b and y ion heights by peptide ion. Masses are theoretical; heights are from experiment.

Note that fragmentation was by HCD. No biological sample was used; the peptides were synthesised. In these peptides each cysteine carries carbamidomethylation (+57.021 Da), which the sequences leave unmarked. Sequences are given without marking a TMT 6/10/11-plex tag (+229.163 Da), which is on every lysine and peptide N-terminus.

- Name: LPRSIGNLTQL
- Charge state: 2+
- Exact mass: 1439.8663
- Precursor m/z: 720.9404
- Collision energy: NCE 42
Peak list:
132.102:16.0 [y1]
260.160:13.0 [y2]
343.254:96.0 [b1]
361.208:5.0 [y3]
427.276:10.0 [b6++]
440.307:2.0 [b2]
484.298:100.0 [b7++]
540.840:32.0 [b8++]
591.364:28.0 [b9++]
596.408:8.0 [b3]
655.393:15.0 [b10++]
683.440:3.0 [b4]
853.546:9.0 [b6]
967.589:46.0 [b7]
1080.673:9.0 [b8]
1098.627:33.0 [y10]
1181.720:6.0 [b9]

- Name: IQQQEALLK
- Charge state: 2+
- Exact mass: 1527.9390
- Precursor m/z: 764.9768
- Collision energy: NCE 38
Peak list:
343.254:89.0 [b1]
376.276:100.0 [y1]
471.313:64.0 [b2]
489.360:61.0 [y2]
599.371:36.0 [b3]
602.444:38.0 [y3]
673.481:48.0 [y4]
727.430:31.0 [b4]
802.524:28.0 [y5]
856.473:51.0 [b5]
927.510:52.0 [b6]
930.582:19.0 [y6]
1040.594:51.0 [b7]
1058.641:15.0 [y7]
1153.678:21.0 [b8]
1186.699:20.0 [y8]

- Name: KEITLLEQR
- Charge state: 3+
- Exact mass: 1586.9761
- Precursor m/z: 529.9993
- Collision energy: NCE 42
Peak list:
175.119:65.0 [y1]
294.218:9.0 [b1++]
303.178:100.0 [y2]
358.739:65.0 [b2++]
415.281:28.0 [b3++]
432.220:9.0 [y3]
465.805:83.0 [b4++]
522.347:89.0 [b5++]
545.304:10.0 [y4]
578.889:32.0 [b6++]
643.410:31.0 [b7++]
658.388:10.0 [y5]
759.436:22.0 [y6]
829.555:4.0 [b3]
872.520:12.0 [y7]
930.602:6.0 [b4]
1001.563:10.0 [y8]
1043.687:5.0 [b5]

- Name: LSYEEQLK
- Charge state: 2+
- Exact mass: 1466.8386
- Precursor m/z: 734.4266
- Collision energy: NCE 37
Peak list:
343.254:92.0 [b1]
376.276:100.0 [y1]
430.286:63.0 [b2]
489.360:54.0 [y2]
593.350:29.0 [b3]
617.418:42.0 [y3]
722.392:65.0 [b4]
746.461:45.0 [y4]
851.435:64.0 [b5]
875.504:27.0 [y5]
979.493:89.0 [b6]
1038.567:29.0 [y6]
1092.578:29.0 [b7]
1125.599:78.0 [y7]

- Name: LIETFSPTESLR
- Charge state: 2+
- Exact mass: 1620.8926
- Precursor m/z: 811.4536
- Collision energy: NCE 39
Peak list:
175.119:58.0 [y1]
288.203:6.0 [y2]
343.254:100.0 [b1]
375.235:48.0 [y3]
456.338:39.0 [b2]
504.278:6.0 [y4]
585.381:36.0 [b3]
605.325:3.0 [y5]
686.429:32.0 [b4]
702.378:20.0 [y6]
833.497:27.0 [b5]
920.529:48.0 [b6]
936.479:17.0 [y8]
1037.526:32.0 [y9]
1118.630:4.0 [b8]
1166.569:30.0 [y10]
1247.672:6.0 [b9]
1279.653:39.0 [y11]
1334.704:4.0 [b10]

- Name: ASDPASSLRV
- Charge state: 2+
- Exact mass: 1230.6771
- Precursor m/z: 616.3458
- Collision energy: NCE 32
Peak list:
301.207:5.0 [b1]
388.239:2.0 [b2]
503.266:100.0 [b3]
557.806:12.0 [b9++]
671.356:3.0 [b5]
729.425:69.0 [y7]
758.388:2.0 [b6]
845.420:3.0 [b7]
931.484:2.0 [y9]
958.504:1.0 [b8]

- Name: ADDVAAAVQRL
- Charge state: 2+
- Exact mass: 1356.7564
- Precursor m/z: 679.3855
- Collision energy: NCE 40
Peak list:
132.102:3.2 [y1]
288.203:11.6 [y2]
301.207:21.1 [b1]
416.234:41.1 [b2]
515.330:5.3 [y4]
531.261:100.0 [b3]
586.367:7.4 [y5]
613.838:14.7 [b10++]
630.330:43.2 [b4]
657.404:10.5 [y6]
701.367:68.4 [b5]
728.441:15.8 [y7]
772.404:74.8 [b6]
827.510:61.0 [y8]
843.441:76.9 [b7]
942.537:48.4 [y9]
1057.564:14.7 [y10]
1070.568:8.4 [b9]

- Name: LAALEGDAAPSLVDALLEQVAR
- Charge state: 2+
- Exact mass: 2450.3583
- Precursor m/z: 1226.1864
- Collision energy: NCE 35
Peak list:
175.119:12.0 [y1]
246.156:3.0 [y2]
343.254:32.0 [b1]
345.224:3.0 [y3]
414.291:35.0 [b2]
473.283:14.0 [y4]
485.328:46.0 [b3]
598.413:29.0 [b4]
602.326:5.0 [y5]
715.410:5.0 [y6]
727.455:28.0 [b5]
784.477:6.0 [b6]
828.494:4.0 [y7]
899.504:95.0 [b7]
970.541:28.0 [b8]
1014.558:9.0 [y9]
1041.578:43.0 [b9]
1113.626:4.0 [y10]
1226.710:100.0 [y11]
1313.742:3.0 [y12]
1338.747:2.0 [b12]
1410.795:40.0 [y13]
1437.815:2.0 [b13]
1481.832:12.0 [y14]
1552.842:35.0 [b14]
1623.879:2.0 [b15]
1667.896:4.0 [y16]
1724.918:17.0 [y17]
1736.963:1.0 [b16]
1853.960:10.0 [y18]
1967.044:6.0 [y19]

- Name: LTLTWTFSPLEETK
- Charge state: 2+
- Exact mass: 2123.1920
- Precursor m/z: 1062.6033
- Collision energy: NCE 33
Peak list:
343.254:66.0 [b1]
376.276:45.0 [y1]
444.302:65.0 [b2]
477.323:53.0 [y2]
557.386:63.0 [b3]
606.366:36.0 [y3]
658.434:80.0 [b4]
735.409:20.0 [y4]
844.513:27.0 [b5]
848.493:5.0 [y5]
945.545:100.0 [y6]
1032.578:45.0 [y7]
1092.629:16.0 [b7]
1179.646:55.0 [y8]
1280.694:32.0 [y9]
1389.798:3.0 [b10]
1466.773:18.0 [y10]
1518.841:4.0 [b11]
1567.821:13.0 [y11]
1647.883:3.0 [b12]
1680.905:3.0 [y12]
1748.931:1.0 [b13]
1781.952:4.0 [y13]

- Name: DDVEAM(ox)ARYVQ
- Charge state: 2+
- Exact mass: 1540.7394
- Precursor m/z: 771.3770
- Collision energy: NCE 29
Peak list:
147.076:26.0 [y1]
246.145:13.0 [y2]
345.197:43.0 [b1]
409.208:3.0 [y3]
460.224:100.0 [b2]
559.292:19.0 [b3]
565.309:5.0 [y4]
567.277:17.0 [b8++]
636.346:12.0 [y5]
648.808:12.0 [b9++]
688.335:33.0 [b4]
698.342:31.0 [b10++]
759.372:21.0 [b5]
783.382:1.0 [y6]
854.419:6.0 [y7]
906.408:4.0 [b6]
977.445:1.0 [b7]
983.461:3.0 [y8]
1082.530:8.0 [y9]
1133.546:9.0 [b8]
1197.557:3.0 [y10]

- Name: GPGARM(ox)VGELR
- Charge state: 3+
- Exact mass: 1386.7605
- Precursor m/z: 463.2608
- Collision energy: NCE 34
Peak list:
175.119:25.0 [y1]
288.203:100.0 [y2]
334.706:18.8 [b5++]
441.266:12.5 [b3]
474.267:18.8 [y4]
512.303:6.2 [b4]
550.790:43.8 [b9++]
551.295:25.0 [y10++]
573.336:6.2 [y5]

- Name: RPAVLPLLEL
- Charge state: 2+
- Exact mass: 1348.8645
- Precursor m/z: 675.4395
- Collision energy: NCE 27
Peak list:
261.145:4.0 [y2]
374.229:4.0 [y3]
383.760:3.0 [b5++]
386.271:3.0 [b1]
432.287:5.0 [b6++]
488.829:15.0 [b7++]
545.371:50.0 [b8++]
584.365:9.0 [y5]
609.892:100.0 [b9++]
653.430:3.0 [b4]
697.449:2.0 [y6]
766.514:9.0 [b5]
976.651:5.0 [b7]
1089.735:6.0 [b8]